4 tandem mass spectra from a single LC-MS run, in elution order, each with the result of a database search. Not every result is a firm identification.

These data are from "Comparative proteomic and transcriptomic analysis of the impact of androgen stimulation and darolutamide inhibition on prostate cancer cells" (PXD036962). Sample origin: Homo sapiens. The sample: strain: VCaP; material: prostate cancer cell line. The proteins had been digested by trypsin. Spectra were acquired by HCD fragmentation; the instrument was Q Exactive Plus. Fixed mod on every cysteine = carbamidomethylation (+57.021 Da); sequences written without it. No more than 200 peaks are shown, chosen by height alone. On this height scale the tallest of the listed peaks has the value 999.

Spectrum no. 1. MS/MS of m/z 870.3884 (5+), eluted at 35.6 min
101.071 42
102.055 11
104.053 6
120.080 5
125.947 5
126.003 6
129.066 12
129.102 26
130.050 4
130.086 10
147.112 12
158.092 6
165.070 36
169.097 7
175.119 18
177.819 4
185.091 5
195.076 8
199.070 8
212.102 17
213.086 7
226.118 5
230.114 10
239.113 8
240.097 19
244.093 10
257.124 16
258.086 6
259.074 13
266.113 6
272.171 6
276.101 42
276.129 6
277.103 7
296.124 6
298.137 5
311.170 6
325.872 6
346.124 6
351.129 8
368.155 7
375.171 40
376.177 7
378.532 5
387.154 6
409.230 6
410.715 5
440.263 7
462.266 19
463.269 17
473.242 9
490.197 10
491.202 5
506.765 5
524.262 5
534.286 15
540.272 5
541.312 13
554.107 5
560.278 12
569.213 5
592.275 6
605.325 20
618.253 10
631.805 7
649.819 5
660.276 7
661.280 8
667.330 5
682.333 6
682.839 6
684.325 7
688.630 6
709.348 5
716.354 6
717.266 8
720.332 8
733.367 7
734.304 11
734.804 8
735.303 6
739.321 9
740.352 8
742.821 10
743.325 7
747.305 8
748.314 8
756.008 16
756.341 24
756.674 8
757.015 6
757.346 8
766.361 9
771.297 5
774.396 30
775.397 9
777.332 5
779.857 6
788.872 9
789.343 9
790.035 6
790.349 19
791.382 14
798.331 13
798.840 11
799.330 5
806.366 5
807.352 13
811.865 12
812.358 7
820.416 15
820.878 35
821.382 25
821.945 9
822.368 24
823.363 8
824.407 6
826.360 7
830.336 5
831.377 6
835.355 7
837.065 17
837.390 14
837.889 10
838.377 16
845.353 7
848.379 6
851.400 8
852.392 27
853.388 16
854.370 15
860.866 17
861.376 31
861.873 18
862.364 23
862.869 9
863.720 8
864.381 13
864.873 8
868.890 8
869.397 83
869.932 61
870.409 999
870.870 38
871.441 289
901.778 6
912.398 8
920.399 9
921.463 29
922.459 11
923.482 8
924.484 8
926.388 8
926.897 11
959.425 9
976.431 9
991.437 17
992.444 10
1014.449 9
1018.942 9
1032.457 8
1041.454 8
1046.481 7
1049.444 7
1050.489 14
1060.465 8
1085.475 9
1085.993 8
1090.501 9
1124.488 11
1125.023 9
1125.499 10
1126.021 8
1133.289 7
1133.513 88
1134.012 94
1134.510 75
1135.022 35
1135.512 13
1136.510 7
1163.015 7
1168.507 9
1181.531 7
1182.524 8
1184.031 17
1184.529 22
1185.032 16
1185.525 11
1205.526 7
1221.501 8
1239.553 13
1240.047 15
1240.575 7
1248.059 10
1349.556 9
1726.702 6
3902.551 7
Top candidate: M(ox)QVDQEEPHVEEQQQQTPAENKAESEEMETSQAGSKDK isolated at M+2
Match probability: 98%
Monoisotopic mass: 4344.8870 Da | Share of listed intensity explained: 27% | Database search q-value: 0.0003 | Source protein: Heat shock 70 kDa protein 4 (HSPA4, P34932) | Measured neutral mass: 4346.906 Da (M+2 peak)
Fragment matches:
147.112: y1
534.286: y5
605.325: y6
820.416: y8
410.715: y8++
921.463: y9
1181.531: y11
1133.513: y21++
756.008: y21+++
1184.031: y22++
1248.059: y23++
276.101: b2
375.171: b3
490.197: b4
618.253: b5
747.305: b6
734.304: b12++
798.331: b13++
862.364: b14++
926.388: b15++
129.102: y1-H2O
130.086: y1-NH3
716.354: y7-NH3
976.431: y18-NH3++
1124.488: y21-H2O++
1239.553: y23-NH3++
212.102: b2-CH4SO
258.086: b2-H2O
259.074: b2-NH3
311.170: b3-CH4SO
661.280: b11-NH3++
257.124: int. QAG
298.137: int. PAE
346.124: int. ESE
592.275: int. PHVEE
720.332: int. PHVEEQ
101.071: immonium Q
102.055: immonium E
104.053: immonium M
277.103: b2 isotope
376.177: b3 isotope
491.202: b4 isotope
734.804: b12++ isotope
735.303: b12++ 2nd isotope
748.314: b6 isotope
756.341: y21+++ isotope
756.674: y21+++ 2nd isotope
757.015: y21+++ 3rd isotope
798.840: b13++ isotope
862.869: b14++ isotope
922.459: y9 isotope
926.897: b15++ isotope
1134.012: y21++ isotope
1134.510: y21++ 2nd isotope
1135.022: y21++ 3rd isotope
1182.524: y11 isotope
1184.529: y22++ isotope
1185.032: y22++ 2nd isotope
1185.525: y22++ 3rd isotope
1240.047: y23-NH3++ isotope

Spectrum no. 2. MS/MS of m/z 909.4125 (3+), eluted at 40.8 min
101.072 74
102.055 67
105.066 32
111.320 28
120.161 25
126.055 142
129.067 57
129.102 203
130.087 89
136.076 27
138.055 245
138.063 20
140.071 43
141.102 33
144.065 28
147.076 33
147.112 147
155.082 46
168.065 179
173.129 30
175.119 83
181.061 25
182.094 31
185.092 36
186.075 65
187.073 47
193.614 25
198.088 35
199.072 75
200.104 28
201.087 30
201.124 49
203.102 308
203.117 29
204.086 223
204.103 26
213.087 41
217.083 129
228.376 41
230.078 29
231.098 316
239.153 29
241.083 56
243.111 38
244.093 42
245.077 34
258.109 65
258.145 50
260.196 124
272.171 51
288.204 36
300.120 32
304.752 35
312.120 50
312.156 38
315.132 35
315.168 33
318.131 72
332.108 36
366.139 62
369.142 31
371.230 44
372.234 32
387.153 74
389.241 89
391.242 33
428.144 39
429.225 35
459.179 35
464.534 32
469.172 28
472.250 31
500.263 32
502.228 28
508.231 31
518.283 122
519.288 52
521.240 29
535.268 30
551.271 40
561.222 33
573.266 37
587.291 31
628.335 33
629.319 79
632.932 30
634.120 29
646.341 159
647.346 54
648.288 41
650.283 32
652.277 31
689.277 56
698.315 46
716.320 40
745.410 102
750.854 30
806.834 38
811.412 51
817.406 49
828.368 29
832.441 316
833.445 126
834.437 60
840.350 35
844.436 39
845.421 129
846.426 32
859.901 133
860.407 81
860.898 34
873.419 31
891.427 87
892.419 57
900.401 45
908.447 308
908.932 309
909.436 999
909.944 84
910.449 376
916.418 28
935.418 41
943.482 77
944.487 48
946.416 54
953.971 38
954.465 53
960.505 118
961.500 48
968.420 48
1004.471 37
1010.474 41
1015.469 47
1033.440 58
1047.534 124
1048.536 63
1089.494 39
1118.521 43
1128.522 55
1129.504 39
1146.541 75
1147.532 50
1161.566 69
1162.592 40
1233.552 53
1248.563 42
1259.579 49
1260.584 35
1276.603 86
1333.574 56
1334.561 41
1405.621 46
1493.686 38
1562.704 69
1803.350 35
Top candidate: TESENQKESLSSEDNSQSVQEELK isolated at M+1
Match probability: 20%
Not ruled out: TESENQKESLSSEDN(deam)SQSVQEELK - 5%
Measured neutral mass: 2725.216 Da (M+1 peak)
Fragment matches, assuming the first:
147.112: y1
260.196: y2
389.241: y3
518.283: y4
646.341: y5
745.410: y6
832.441: y7
960.505: y8
1047.534: y9
1161.566: y10
1276.603: y11
1405.621: y12
231.098: b2
318.131: b3
561.222: b5
689.277: b6
946.416: b8
1033.440: b9
1146.541: b10
1233.552: b11
129.102: y1-H2O
130.087: y1-NH3
371.230: y3-H2O
500.263: y4-H2O
628.335: y5-H2O
629.319: y5-NH3
943.482: y8-NH3
1259.579: y11-NH3
1562.704: y14-NH3
1010.474: y18-NH3++
213.087: b2-H2O
300.120: b3-H2O
1128.522: b10-H2O
1129.504: b10-NH3
652.277: b12-NH3++
716.320: b13-H2O++
203.102: a2
173.129: int. SL-CO
199.072: int. ES-H2O
201.124: int. SL
217.083: int. ES
230.078: int. DN
243.111: int. NQ
244.093: int. EN
245.077: int. ED
258.109: int. QE
258.145: int. KE
315.168: int. QSV
332.108: int. SED
369.142: int. QEE-H2O
387.153: int. QEE
101.072: immonium Q
102.055: immonium E
519.288: y4 isotope
647.346: y5 isotope
833.445: y7 isotope
944.487: y8-NH3 isotope
961.500: y8 isotope
1048.536: y9 isotope
1260.584: y11-NH3 isotope

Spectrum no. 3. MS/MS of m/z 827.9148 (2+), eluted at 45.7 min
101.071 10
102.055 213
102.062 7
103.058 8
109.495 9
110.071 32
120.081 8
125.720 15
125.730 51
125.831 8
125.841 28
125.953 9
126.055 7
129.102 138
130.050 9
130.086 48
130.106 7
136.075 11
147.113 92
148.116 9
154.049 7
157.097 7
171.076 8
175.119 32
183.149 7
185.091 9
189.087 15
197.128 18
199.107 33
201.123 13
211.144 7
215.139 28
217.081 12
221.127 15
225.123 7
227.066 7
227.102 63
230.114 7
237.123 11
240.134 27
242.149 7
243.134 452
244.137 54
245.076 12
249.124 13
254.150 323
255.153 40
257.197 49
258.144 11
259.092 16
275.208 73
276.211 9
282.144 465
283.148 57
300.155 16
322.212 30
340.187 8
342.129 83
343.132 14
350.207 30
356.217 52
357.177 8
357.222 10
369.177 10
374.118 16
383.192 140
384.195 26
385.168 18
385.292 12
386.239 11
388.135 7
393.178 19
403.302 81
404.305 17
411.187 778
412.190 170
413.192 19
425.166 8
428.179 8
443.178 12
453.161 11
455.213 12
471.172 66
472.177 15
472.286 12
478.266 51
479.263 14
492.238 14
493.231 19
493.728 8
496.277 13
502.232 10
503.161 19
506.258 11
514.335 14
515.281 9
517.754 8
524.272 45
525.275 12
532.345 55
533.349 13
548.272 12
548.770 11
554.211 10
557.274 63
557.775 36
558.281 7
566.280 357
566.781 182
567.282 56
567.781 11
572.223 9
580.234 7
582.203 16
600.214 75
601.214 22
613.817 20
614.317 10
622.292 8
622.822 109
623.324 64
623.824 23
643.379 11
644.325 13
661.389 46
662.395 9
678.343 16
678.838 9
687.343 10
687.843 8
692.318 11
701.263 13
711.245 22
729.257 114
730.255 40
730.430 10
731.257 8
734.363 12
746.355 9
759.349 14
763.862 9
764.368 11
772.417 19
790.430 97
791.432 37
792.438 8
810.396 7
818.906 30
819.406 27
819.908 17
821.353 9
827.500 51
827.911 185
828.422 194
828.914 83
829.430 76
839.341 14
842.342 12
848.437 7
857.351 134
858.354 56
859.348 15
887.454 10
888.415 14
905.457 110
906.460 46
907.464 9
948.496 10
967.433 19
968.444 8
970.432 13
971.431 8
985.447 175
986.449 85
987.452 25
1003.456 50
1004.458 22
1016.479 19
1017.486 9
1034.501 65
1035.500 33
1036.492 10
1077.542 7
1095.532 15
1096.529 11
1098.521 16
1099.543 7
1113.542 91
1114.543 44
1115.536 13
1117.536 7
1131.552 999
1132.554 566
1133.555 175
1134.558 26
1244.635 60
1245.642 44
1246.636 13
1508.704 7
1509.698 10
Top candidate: EGLE(-h2o)LPEDEEEKKK
Match probability: 85%
Monoisotopic mass: 1653.8097 Da | Share of listed intensity explained: 71% | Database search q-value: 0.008 | Measured neutral mass: 1653.815 Da
Fragment matches:
147.113: y1
275.208: y2
403.302: y3
532.345: y4
661.389: y5
790.430: y6
905.457: y7
1034.501: y8
517.754: y8++
1131.552: y9
566.280: y9++
1244.635: y10
622.822: y10++
678.343: y11++
300.155: b3
411.187: b4
524.272: b5
1508.704: b13
129.102: y1-H2O
130.086: y1-NH3
257.197: y2-H2O
385.292: y3-H2O
514.335: y4-H2O
643.379: y5-H2O
772.417: y6-H2O
887.454: y7-H2O
1016.479: y8-H2O
1113.542: y9-H2O
557.274: y9-H2O++
613.817: y10-H2O++
282.144: b3-H2O
393.178: b4-H2O
506.258: b5-H2O
102.055: a1
383.192: a4
496.277: a5
818.906: parent-H2O++
827.911: parent++
183.149: int. LP-CO
197.128: int. LE(-h2o)-CO
199.107: int. PE-CO
211.144: int. LP
217.081: int. ED-CO
225.123: int. LE(-h2o)
227.066: int. ED-H2O
227.102: int. PE
240.134: int. EK-H2O
245.076: int. ED
258.144: int. EK
259.092: int. EE
340.187: int. LPE
342.129: int. PED
374.118: int. EDE
386.239: int. EKK
388.135: int. EEE
455.213: int. LPED
471.172: int. PEDE
503.161: int. EDEE
515.281: int. EEKK
600.214: int. PEDEE
729.257: int. PEDEEE
103.058: a1 isotope
130.106: y1-H2O isotope
148.116: y1 isotope
276.211: y2 isotope
283.148: b3-H2O isotope
343.132: int. PED isotope
384.195: a4 isotope
404.305: y3 isotope
412.190: b4 isotope
413.192: b4 2nd isotope
472.177: int. PEDE isotope
525.275: b5 isotope
533.349: y4 isotope
557.775: y9-H2O++ isotope
558.281: y9-H2O++ 2nd isotope
566.781: y9++ isotope
567.282: y9++ 2nd isotope
567.781: y9++ 3rd isotope
601.214: int. PEDEE isotope
614.317: y10-H2O++ isotope
623.324: y10++ isotope
623.824: y10++ 2nd isotope
662.395: y5 isotope
730.255: int. PEDEEE isotope
731.257: int. PEDEEE 2nd isotope
791.432: y6 isotope
792.438: y6 2nd isotope
819.406: parent-H2O++ isotope
819.908: parent-H2O++ 2nd isotope
906.460: y7 isotope
907.464: y7 2nd isotope
1017.486: y8-H2O isotope
1035.500: y8 isotope
1114.543: y9-H2O isotope
1132.554: y9 isotope
1133.555: y9 2nd isotope
1134.558: y9 3rd isotope
1245.642: y10 isotope
1246.636: y10 2nd isotope
1509.698: b13 isotope

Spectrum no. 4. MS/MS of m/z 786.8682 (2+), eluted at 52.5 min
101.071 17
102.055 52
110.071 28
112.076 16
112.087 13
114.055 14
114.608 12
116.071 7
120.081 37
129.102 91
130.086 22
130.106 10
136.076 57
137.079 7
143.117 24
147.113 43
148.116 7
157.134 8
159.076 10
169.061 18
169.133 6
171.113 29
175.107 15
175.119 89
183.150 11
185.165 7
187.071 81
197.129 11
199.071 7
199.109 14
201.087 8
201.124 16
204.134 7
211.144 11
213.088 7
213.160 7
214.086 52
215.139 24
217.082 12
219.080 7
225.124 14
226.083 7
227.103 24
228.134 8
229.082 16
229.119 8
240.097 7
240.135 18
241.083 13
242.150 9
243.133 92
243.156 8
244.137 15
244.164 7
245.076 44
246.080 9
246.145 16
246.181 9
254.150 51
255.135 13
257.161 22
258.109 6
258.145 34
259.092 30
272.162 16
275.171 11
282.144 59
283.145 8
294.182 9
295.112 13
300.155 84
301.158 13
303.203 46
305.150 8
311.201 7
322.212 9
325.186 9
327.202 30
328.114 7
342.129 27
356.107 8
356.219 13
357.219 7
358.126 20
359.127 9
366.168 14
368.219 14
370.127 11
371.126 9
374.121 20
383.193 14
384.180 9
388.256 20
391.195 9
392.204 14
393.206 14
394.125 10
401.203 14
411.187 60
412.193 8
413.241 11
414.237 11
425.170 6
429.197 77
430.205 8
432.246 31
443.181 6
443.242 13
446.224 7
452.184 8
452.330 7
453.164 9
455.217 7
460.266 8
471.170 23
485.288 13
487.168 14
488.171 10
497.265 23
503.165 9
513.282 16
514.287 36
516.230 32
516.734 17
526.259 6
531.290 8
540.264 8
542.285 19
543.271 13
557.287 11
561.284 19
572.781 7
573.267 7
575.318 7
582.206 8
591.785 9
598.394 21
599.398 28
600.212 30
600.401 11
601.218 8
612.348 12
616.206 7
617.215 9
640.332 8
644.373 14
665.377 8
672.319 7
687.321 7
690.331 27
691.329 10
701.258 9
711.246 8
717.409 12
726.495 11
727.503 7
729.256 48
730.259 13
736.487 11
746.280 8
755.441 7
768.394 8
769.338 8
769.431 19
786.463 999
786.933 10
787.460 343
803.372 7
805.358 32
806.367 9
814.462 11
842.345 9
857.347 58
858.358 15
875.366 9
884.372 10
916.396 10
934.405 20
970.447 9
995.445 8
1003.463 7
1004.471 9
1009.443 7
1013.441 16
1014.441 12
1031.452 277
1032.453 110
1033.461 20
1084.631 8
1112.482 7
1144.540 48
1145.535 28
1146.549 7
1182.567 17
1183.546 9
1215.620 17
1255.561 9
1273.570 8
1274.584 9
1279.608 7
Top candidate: EGLELPEDEEEK(fo)K
Match probability: 90%
Monoisotopic mass: 1571.7203 Da | Share of listed intensity explained: 34% | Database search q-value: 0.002 | Measured neutral mass: 1571.722 Da
Fragment matches:
147.113: y1
303.203: y2
432.246: y3
561.284: y4
690.331: y5
805.358: y6
934.405: y7
1031.452: y8
516.230: y8++
1144.540: y9
1273.570: y10
187.071: b2
300.155: b3
429.197: b4
542.285: b5
129.102: y1-H2O
130.086: y1-NH3
414.237: y3-H2O
543.271: y4-H2O
672.319: y5-H2O
916.396: y7-H2O
1013.441: y8-H2O
1255.561: y10-H2O
169.061: b2-H2O
282.144: b3-H2O
411.187: b4-H2O
102.055: a1
159.076: a2
272.162: a3
401.203: a4
514.287: a5
342.129: int. PED
356.107: int. EDE-H2O
356.219: int. LEL
374.121: int. EDE
413.241: int. GLEL
455.217: int. LPED
471.170: int. PEDE
503.165: int. EDEE
600.212: int. PEDEE
729.256: int. PEDEEE
130.106: y1-H2O isotope
148.116: y1 isotope
283.145: b3-H2O isotope
301.158: b3 isotope
412.193: b4-H2O isotope
516.734: y8++ isotope
601.218: int. PEDEE isotope
691.329: y5 isotope
730.259: int. PEDEEE isotope
806.367: y6 isotope
1014.441: y8-H2O isotope
1032.453: y8 isotope
1033.461: y8 2nd isotope
1145.535: y9 isotope
1274.584: y10 isotope